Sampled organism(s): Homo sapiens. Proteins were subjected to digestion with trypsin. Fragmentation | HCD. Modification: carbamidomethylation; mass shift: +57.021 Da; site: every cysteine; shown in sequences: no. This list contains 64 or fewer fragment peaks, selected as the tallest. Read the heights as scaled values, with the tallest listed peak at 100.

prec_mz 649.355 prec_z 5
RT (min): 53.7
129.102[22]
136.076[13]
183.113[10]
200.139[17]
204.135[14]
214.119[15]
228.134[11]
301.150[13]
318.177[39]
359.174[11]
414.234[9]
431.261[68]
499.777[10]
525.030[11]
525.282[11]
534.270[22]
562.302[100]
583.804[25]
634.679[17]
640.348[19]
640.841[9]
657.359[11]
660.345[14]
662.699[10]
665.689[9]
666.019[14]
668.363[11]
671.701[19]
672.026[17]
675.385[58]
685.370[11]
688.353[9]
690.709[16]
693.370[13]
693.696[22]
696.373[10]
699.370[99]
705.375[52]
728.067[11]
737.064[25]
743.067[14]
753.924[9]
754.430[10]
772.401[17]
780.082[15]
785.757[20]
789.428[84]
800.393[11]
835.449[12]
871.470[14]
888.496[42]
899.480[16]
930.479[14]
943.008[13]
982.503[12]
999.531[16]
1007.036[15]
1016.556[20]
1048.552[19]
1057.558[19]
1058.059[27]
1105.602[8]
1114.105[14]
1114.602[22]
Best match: KGIYSFSFHVIKVYQSQTIQVNLMLNGK
Confidence: 99%
Theoretical neutral mass: 3241.7322 Da; Matched intensity: 68%; Bond coverage: 18 of 27; Source protein: Cerebellin-4 (CBLN4, Q9NTU7); Location: 117-144; Precursor neutral mass: 3241.739 Da
Peak annotations:
y(2)	204.135
y(3)	318.177
y(4)	431.261
y(5)	562.302
y(6)	675.385
y(7)	789.428
y(8)	888.496
y(9)	1016.556
b(6)	696.373
b(8)	930.479
b(9)++	534.270
b(10)++	583.804
b(11)++	640.348
b(13)++	753.924
b(15)++	899.480
b(16)++	943.008
b(17)++	1007.036
b(18)++	1057.558
b(18)+++	705.375
b(19)++	1114.105
b(19)+++	743.067
b(20)+++	785.757
y(1)-H2O	129.102
y(3)-NH3	301.150
y(4)-NH3	414.234
y(7)-NH3	772.401
y(8)-NH3	871.470
y(9)-NH3	999.531
b(18)-H2O++	1048.552
internal QV-CO	200.139
internal VN	214.119
internal QV	228.134
internal NLM	359.174
imm Y	136.076
b(13)++ isotope	754.430
b(18)++ isotope	1058.059
b(19)++ isotope	1114.602